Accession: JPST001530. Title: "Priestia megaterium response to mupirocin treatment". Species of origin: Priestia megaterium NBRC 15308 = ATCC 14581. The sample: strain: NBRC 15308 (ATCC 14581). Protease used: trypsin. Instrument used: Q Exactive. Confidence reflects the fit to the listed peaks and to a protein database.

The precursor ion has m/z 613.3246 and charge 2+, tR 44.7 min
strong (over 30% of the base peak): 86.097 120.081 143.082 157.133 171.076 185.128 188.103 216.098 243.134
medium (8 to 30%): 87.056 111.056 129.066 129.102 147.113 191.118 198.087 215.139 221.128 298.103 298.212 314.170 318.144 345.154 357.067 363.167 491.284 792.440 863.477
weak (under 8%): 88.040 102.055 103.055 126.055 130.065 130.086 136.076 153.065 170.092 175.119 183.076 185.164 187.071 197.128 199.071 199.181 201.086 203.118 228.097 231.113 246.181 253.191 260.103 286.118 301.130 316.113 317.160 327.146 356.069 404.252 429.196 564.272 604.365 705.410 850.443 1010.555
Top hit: NTFASTLSGTVK
P(correct): 99%
PTMs: none; Elemental formula: C53H88N14O19; Calculated monoisotopic mass: 1224.6350 Da; Error: -0.3 ppm; Matched intensity: 49%; Order not fixed by the main ion series: N1-T2, G9-T10
Assigned peaks: 86.097 (imm(L/I)) | 87.056 (a(1)) | 120.081 (imm(F)) | 129.102 (y(1)-H2O) | 130.086 (y(1)-NH3) | 147.113 (y(1)) | 188.103 (a(2)) | 197.128 (internal-TL-H2O) | 198.087 (b(2)-H2O) | 199.071 (b(2)-NH3) | 215.139 (internal-TL) | 216.098 (b(2)) | 246.181 (y(2)) | 345.154 (b(3)-H2O) | 363.167 (b(3)) | 404.252 (y(4)) | 491.284 (y(5)) | 604.365 (y(6)) | 705.410 (y(7)) | 792.440 (y(8)) | 863.477 (y(9)) | 1010.555 (y(10))